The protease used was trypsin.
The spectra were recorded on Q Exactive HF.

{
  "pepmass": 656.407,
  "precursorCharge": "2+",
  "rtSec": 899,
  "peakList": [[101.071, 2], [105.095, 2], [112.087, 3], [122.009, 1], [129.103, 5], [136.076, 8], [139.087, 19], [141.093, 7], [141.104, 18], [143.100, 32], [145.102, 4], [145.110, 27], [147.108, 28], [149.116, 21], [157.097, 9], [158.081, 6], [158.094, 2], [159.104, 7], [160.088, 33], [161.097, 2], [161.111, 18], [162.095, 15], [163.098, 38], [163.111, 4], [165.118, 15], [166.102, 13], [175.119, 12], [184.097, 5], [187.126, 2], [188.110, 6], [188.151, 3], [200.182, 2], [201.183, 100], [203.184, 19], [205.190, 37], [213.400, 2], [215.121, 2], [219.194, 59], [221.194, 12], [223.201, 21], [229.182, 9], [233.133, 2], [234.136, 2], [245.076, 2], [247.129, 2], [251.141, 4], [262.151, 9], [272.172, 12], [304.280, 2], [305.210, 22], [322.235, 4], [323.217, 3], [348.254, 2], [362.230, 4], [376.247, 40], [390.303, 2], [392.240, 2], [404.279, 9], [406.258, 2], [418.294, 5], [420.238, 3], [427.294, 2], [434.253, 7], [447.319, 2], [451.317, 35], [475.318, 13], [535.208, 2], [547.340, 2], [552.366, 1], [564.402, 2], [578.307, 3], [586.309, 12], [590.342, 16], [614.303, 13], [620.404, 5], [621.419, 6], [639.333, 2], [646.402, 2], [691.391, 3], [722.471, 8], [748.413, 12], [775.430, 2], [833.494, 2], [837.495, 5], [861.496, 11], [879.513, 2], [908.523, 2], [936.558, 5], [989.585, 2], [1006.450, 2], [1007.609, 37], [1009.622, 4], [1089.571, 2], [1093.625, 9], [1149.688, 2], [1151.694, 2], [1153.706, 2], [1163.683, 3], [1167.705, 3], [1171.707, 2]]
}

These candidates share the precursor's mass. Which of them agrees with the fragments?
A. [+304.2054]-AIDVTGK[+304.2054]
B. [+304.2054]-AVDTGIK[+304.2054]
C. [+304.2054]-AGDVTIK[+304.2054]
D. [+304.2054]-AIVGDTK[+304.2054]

B, namely [+304.2054]-AVDTGIK[+304.2054]. How many b and y ions does each candidate match? 4 for A, 12 for B, 6 for C and 5 for D.

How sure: 0.99
Matched peaks:
mz,ion
451.317,y1
564.402,y2
621.419,y3
722.471,y4
837.495,y5
936.558,y6
376.247,b1
475.318,b2
590.342,b3
691.391,b4
748.413,b5
861.496,b6
348.254,a1
447.319,a2
305.210,cleaved tag